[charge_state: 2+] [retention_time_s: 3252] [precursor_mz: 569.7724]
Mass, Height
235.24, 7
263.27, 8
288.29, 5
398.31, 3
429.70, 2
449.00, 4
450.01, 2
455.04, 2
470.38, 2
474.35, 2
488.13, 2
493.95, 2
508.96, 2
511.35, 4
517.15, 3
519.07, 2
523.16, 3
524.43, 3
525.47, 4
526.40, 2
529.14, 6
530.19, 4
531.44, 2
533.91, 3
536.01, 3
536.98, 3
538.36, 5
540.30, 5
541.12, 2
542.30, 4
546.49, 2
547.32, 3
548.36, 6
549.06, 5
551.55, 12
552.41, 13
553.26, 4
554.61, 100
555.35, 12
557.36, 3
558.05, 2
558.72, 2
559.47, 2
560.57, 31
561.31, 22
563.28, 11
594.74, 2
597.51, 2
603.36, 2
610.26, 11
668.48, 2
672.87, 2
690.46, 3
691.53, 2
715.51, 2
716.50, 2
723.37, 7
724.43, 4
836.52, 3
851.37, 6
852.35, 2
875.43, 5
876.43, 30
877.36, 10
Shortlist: {"YVGESEAN(deam)IR": "secure"}
PTMs: deamidation on N8 | Molecular formula: C48H75N13O19 | Error: +0.0 ppm | Matched intensity: 24% | Bonds covered: 3 of 9 | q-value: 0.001 | Precursor neutral mass: 1137.530 Da | Stretches of unproven order: Y1-V2, G3-E4, S5-N8, I9-R10
Interpreted peaks:
560.57 → precursor-H2O++
876.43 → y8+
877.36 → y8+ isotope
263.27 → b2+
235.24 → a2+
851.37 → b8+
288.29 → y2+
690.46 → y6+
691.53 → y6+ isotope
852.35 → b8+ isotope

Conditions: The sample was taken from Mus musculus. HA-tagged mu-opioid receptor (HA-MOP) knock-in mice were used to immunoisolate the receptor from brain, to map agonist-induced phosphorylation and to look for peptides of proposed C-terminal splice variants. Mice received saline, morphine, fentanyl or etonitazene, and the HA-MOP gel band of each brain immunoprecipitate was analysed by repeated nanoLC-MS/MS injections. Conditions of this sample: material: brain HA immunoprecipitate, HA-MOP gel band; genotype: HA-MOP knock-in (HA-tagged Oprm1); treatment: etonitazene; dose: 30 µg/kg i.p; time: 30 min; extract: anti-HA immunoprecipitation, in-gel tryptic digest. The peptides come from proteins digested with trypsin. The mass spectrometer used was LTQ Orbitrap Velos, with CID as the fragmentation method. Fragments were measured at unit resolution, so match them within 0.5 m/z.